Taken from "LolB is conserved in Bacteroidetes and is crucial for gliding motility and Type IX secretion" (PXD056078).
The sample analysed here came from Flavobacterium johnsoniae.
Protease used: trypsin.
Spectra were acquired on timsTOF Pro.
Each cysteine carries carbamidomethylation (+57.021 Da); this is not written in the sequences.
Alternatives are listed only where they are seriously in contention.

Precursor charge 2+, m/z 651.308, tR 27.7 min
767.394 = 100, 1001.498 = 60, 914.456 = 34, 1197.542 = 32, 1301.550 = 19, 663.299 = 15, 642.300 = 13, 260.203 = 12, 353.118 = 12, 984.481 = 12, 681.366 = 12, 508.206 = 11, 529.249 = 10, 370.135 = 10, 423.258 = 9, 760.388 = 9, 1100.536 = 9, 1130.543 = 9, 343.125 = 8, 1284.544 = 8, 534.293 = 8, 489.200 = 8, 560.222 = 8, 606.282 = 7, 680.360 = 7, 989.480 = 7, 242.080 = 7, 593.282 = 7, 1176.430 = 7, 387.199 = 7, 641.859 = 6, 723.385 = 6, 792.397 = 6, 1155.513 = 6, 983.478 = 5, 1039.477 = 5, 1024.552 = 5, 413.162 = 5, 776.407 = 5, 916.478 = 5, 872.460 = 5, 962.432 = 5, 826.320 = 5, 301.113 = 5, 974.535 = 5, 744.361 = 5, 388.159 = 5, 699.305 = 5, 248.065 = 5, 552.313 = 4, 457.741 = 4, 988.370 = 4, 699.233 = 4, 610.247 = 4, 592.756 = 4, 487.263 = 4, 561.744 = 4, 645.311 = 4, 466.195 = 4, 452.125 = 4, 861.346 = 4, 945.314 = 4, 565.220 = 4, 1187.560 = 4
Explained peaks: 423.26 (y3 +YLK); 680.36 (y5 +EQ); 767.39 (y6 +S); 914.46 (y7 +F); 457.74 (y7++); 1001.50 (y8 +S); 1130.54 (y9 +E); 1187.56 (y10 +G); 301.11 (b3 +NGE); 1155.51 (b10); 534.29 (y4-NH3); 983.48 (y8-H2O); 984.48 (y8-NH3); 370.14 (b4-H2O); 861.35 (b8-H2O); 642.30 (parent-H2O++); 508.21 (int. SEQY)
ID: NGESFSEQYLK
How sure: 99%
Elemental formula: C57H84N14O21 | Monoisotopic mass: 1300.5935 Da | Intensity explained: 47% | Bond coverage: 8 of 10 | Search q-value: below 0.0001 | Protein match: Ankyrin (Fjoh_0897, A5FLI9) | Position in protein: 25-35 | Neutral mass: 1300.601 Da